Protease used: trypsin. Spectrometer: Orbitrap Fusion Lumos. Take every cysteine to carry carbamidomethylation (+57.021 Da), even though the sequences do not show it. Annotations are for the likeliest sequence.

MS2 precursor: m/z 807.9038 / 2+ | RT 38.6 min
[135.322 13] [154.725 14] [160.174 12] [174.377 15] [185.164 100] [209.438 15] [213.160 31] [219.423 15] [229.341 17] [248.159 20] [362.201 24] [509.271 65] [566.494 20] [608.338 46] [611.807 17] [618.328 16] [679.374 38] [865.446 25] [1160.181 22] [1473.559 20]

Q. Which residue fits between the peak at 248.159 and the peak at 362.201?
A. Gap of 114.042 observed, consistent with residue mass 114.043 for asparagine (N).

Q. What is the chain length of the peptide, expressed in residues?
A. 14 residues.

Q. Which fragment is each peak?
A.
248.159 y2
362.201 y3
509.271 y4
608.338 y5
679.374 y6
865.446 y7
213.160 b2
185.164 a2

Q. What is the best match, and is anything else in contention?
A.
- IVGSETYWAVFNTK	0.99

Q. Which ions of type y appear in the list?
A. y2, y3, y4, y5, y6 and y7.